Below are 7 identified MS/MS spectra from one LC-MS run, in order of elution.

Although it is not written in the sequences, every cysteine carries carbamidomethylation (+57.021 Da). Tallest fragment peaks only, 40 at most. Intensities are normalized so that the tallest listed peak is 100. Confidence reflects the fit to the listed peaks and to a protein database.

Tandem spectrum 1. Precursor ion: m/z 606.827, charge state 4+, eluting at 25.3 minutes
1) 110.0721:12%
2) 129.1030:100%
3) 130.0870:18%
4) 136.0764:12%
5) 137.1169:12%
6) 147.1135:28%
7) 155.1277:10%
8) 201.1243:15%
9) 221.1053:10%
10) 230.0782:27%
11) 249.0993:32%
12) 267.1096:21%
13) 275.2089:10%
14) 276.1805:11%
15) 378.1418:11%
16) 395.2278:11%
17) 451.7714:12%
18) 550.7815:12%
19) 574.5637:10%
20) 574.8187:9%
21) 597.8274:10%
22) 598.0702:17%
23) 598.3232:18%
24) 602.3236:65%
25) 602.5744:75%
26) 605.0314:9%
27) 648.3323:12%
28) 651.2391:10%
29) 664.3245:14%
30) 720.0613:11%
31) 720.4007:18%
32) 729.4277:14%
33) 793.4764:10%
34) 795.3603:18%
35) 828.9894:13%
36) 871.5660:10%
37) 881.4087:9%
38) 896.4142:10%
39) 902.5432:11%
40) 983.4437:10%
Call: EHETN(+0.98)GVAKSDQKQEQLLLKK
Match probability: 90%
Could also be: none
Mods: deamidation on N5
Chemical formula: C103H174N30O37
Calculated monoisotopic mass: 2423.2656 Da
Bond coverage: 10 of 20
Assigned peaks:
  110.0721 immonium H
  129.1030 y1-H2O
  130.0870 y1-NH3
  147.1135 y1
  249.0993 b4++
  267.1096 b2
  275.2089 y2
  378.1418 b3-H2O
  574.5637 y20++++
  574.8187 y20++++ 13C
  602.3236 prec-H2O++++
  602.5744 prec-NH3++++
  605.0314 y16+++
  651.2391 b6-H2O
  720.0613 y19+++
  720.4007 y19+++ 13C
  729.4277 y12++
  793.4764 y13++
  828.9894 y14++
  871.5660 y7

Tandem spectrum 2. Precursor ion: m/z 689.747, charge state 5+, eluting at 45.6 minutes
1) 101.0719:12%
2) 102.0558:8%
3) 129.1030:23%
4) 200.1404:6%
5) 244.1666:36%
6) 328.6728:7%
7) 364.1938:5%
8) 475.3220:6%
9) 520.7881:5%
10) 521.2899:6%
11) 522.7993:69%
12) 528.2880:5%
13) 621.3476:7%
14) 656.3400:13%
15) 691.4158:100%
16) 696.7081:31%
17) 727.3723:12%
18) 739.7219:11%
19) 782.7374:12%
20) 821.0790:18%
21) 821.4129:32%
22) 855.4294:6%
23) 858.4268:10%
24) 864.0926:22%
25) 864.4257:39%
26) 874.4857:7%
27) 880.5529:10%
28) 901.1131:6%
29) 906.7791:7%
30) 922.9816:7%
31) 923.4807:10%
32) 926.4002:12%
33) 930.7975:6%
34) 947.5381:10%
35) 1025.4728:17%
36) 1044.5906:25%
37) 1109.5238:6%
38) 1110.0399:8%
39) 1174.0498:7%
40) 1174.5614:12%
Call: AKAEQQAQEDEEPEWRGGAVQPPRDGVLEPK
Match probability: 90%
Could also be: none
Mods: none
Chemical formula: C147H230N44O52
Calculated monoisotopic mass: 3443.6706 Da
Bond coverage: 10 of 30
Assigned peaks:
  101.0719 immonium Q
  102.0558 immonium E
  129.1030 y1-H2O
  200.1404 b2
  244.1666 y2
  328.6728 b6++
  364.1938 b7++
  621.3476 y17+++
  656.3400 b6
  696.7081 y19+++
  727.3723 b7
  739.7219 y20+++
  782.7374 y21+++
  821.0790 y22+++
  821.4129 y22+++ 13C
  855.4294 b8
  864.0926 y23+++
  864.4257 y23+++ 13C
  906.7791 y24+++

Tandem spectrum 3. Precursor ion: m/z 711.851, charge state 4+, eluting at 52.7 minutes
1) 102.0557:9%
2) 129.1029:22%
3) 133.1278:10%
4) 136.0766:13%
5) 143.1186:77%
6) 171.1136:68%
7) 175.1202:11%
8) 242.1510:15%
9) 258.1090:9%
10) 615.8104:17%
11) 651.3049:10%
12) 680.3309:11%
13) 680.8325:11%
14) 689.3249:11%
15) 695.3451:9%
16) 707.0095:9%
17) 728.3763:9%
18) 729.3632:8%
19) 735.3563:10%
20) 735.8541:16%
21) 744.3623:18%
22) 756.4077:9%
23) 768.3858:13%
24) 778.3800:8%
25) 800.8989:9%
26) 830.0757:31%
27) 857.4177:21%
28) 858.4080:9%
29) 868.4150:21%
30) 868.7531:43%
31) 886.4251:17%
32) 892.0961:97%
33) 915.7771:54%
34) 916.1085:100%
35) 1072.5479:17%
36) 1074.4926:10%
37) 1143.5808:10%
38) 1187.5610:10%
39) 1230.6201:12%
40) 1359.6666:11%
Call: VAADGESREESLIQESASKEQYYVR
Match probability: 99%
Could also be: none
Mods: none
Chemical formula: C120H190N34O46
Calculated monoisotopic mass: 2843.3573 Da
Bond coverage: 13 of 24
Assigned peaks:
  102.0557 immonium E
  136.0766 immonium Y
  143.1186 a2
  171.1136 b2
  175.1202 y1
  242.1510 b3
  258.1090 int QE
  615.8104 y10++
  680.3309 y11++
  680.8325 y11++ 13C
  728.3763 y5
  735.3563 y12-H2O++
  735.8541 y12-NH3++
  744.3623 y12++
  800.8989 y13++
  830.0757 y21+++
  857.4177 y6
  868.4150 y22+++
  868.7531 y22+++ 13C
  892.0961 y23+++
  915.7771 y24+++
  916.1085 y24+++ 13C
  1072.5479 y8
  1143.5808 y9
  1230.6201 y10
  1359.6666 y11

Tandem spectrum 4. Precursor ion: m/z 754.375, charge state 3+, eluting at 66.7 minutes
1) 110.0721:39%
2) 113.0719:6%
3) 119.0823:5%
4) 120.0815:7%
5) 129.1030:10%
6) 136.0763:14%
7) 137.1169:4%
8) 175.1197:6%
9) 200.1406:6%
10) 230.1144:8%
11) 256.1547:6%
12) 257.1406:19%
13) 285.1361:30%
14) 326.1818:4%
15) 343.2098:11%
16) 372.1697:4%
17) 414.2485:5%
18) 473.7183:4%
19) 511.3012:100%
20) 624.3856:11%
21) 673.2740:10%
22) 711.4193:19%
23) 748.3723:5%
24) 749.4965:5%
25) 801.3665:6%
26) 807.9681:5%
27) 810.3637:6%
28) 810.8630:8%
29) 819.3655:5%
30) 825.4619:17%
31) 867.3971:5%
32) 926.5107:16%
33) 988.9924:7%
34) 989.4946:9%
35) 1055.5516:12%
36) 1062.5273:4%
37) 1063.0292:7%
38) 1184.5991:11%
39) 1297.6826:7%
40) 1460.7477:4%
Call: HFSWDKYLEETNSLPAPAR
Match probability: 99%
Could also be: none
Mods: none
Chemical formula: C103H149N27O31
Calculated monoisotopic mass: 2260.0913 Da
Bond coverage: 16 of 18
Assigned peaks:
  110.0721 immonium H
  120.0815 immonium F
  136.0763 immonium Y
  175.1197 y1
  256.1547 y5++
  257.1406 a2
  285.1361 b2
  326.1818 y3-NH3
  343.2098 y3
  372.1697 b3
  414.2485 y4
  473.7183 b7-H2O++
  511.3012 y5
  624.3856 y6
  673.2740 b5
  711.4193 y7
  748.3723 prec-H2O+++
  801.3665 b6
  810.3637 b13-H2O++
  810.8630 b13-NH3++
  819.3655 b13++
  825.4619 y8
  867.3971 b14-NH3++
  926.5107 y9
  988.9924 y17++
  989.4946 y17++ 13C
  1055.5516 y10
  1062.5273 y18++
  1063.0292 y18++ 13C
  1184.5991 y11
  1297.6826 y12
  1460.7477 y13

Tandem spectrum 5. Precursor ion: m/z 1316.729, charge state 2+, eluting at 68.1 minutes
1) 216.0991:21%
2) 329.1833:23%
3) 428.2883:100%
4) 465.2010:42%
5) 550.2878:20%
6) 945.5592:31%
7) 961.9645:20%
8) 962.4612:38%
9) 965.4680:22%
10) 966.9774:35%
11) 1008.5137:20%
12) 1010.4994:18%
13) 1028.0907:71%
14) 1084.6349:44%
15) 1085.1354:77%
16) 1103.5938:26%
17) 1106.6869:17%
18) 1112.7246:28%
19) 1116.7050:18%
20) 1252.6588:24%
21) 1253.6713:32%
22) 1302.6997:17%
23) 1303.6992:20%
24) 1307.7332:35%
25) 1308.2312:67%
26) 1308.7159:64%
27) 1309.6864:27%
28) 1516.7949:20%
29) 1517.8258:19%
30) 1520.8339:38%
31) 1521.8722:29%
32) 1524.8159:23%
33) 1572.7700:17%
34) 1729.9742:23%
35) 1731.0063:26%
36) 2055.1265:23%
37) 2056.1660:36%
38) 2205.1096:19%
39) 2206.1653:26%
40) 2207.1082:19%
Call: YSVDIPLDKTVVNKDVFRDPALK
Match probability: 90%
Could also be: none
Mods: none
Chemical formula: C120H194N30O36
Calculated monoisotopic mass: 2631.4272 Da
Bond coverage: 6 of 22
Assigned peaks:
  428.2883 y4
  465.2010 b4
  945.5592 y8
  1028.0907 y18++
  1084.6349 y19++
  1085.1354 y19++ 13C
  1302.6997 y11
  1303.6992 y11 13C
  1307.7332 prec-H2O++
  1308.2312 prec-NH3++
  1729.9742 y15

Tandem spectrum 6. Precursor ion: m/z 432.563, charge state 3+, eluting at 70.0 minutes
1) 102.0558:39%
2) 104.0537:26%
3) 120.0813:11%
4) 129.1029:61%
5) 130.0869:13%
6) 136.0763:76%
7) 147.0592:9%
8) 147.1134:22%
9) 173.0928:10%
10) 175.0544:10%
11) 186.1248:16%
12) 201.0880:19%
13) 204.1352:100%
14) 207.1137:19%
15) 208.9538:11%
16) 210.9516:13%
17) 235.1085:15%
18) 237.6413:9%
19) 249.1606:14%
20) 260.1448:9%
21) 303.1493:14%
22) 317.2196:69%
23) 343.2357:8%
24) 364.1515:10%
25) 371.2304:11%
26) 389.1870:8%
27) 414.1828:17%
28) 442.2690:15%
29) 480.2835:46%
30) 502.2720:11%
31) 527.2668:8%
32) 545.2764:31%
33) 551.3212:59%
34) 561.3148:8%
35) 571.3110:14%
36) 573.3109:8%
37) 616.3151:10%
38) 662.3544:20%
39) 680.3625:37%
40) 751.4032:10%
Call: (+43.01)-MKEIAEAYLGK
Match probability: 99%
Could also be: none
Mods: carbamylation on the N-terminus
Chemical formula: C57H94N14O18S
Calculated monoisotopic mass: 1294.6591 Da
Bond coverage: 9 of 10
Assigned peaks:
  102.0558 immonium E
  104.0537 immonium M
  129.1029 y1-H2O
  130.0869 y1-NH3
  136.0763 immonium Y
  147.0592 a1
  147.1134 y1
  173.0928 int AE-CO
  175.0544 b1
  186.1248 y2-H2O
  201.0880 int AE
  204.1352 y2
  207.1137 int AY-CO
  235.1085 int AY
  303.1493 b2
  317.2196 y3
  364.1515 int EAY
  371.2304 int KEI
  414.1828 b3-H2O
  442.2690 int KEIA
  480.2835 y4
  527.2668 b4-H2O
  545.2764 b4
  551.3212 y5
  561.3148 y10++
  616.3151 b5
  662.3544 y6-H2O
  680.3625 y6
  751.4032 y7

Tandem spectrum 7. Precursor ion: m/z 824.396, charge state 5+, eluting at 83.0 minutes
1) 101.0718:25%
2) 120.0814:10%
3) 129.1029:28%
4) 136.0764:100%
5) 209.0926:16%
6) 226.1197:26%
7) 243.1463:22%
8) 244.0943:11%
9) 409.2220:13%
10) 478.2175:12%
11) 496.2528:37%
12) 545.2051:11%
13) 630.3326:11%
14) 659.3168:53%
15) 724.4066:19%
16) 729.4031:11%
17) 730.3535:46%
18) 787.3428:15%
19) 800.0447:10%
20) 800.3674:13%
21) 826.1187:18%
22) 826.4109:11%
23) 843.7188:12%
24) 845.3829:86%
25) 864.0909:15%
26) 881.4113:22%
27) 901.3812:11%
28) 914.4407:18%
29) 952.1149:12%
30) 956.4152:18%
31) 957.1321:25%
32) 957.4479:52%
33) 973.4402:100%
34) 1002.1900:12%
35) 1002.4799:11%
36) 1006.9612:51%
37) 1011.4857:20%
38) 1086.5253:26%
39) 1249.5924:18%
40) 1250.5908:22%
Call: NKPNMSDPEESRGNDELVKQEMLVQYLQDAYSFSR
Match probability: 90%
Could also be: none
Mods: none
Chemical formula: C175H273N49O62S2
Calculated monoisotopic mass: 4116.9157 Da
Bond coverage: 15 of 34
Assigned peaks:
  101.0718 immonium Q
  120.0814 immonium F
  136.0764 immonium Y
  226.1197 b2-NH3
  243.1463 b2
  244.0943 int QD
  409.2220 y3
  478.2175 y8-H2O++
  496.2528 y4
  545.2051 int PNMSD
  659.3168 y5
  730.3535 y6
  787.3428 b7
  800.0447 b21+++
  843.7188 b22+++
  845.3829 y7
  881.4113 b23+++
  914.4407 b24+++
  956.4152 y8-NH3
  957.1321 b25+++
  973.4402 y8
  1006.9612 b18++
  1011.4857 b26+++
  1086.5253 y9
  1249.5924 y10
  1250.5908 y10 13C

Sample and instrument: Organism: Homo sapiens. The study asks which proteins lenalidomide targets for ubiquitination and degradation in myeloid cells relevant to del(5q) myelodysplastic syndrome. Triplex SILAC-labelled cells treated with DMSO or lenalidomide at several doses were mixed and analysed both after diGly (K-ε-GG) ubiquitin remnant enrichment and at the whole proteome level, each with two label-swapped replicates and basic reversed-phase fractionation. The sample: extract: whole proteome; method: triplex SILAC (light/medium/heavy), basic reversed-phase fractionation, Q Exactive; silac mix: light DMSO, medium lenalidomide 1 uM, heavy lenalidomide 10 uM; fraction: 14. Proteins were proteolysed with trypsin. Acquired with HCD fragmentation.